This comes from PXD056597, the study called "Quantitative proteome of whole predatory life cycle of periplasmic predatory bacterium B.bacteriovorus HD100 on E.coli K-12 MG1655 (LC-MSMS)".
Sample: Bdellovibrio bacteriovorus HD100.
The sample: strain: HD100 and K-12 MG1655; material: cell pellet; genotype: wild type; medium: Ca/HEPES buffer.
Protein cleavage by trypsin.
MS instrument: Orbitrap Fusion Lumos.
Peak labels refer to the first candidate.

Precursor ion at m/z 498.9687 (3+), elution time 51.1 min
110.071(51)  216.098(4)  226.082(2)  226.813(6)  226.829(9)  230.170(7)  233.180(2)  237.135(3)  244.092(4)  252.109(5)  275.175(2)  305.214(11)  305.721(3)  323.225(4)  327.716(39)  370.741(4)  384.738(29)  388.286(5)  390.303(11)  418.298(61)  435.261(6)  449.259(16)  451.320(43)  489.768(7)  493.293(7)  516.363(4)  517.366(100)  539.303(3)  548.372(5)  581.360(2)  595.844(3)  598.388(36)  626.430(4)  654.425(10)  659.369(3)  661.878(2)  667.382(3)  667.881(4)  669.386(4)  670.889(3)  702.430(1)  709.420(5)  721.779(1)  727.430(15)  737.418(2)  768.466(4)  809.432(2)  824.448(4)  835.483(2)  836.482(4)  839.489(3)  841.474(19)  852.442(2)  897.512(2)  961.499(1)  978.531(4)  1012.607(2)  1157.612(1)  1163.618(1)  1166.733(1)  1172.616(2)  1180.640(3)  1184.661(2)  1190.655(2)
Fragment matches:
451.320 → y1
598.388 → y2
727.430 → y3
841.474 → y4
978.531 → y5
489.768 → y5^2
539.303 → y6^2
418.298 → b1
517.366 → b2
654.425 → b3
327.716 → b3^2
768.466 → b4
384.738 → b4^2
897.512 → b5
449.259 → b5^2
581.360 → y2-NH3
709.420 → y3-H2O
824.448 → y4-NH3
961.499 → y5-NH3
390.303 → a1
626.430 → a3
493.293 → p-NH3^3
216.098 → internal-NE-CO
226.082 → internal-NE-H2O
237.135 → internal-VH
244.092 → internal-NE
252.109 → internal-HN
110.071 → imm H
305.214 → cleaved tag
ID: (tmtpro)-IVHNEFK(tmtpro), probability 0.99
Modified residues: a TMTpro tag on the N-terminus and a TMTpro tag on K7
Formula: C57[13C]14H113N13[15N]4O17
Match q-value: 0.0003
Protein: ATP synthase gamma chain (atpG, Q6MGM6)
Organism: Bdellovibrio bacteriovorus
Observed mass: 1493.884 Da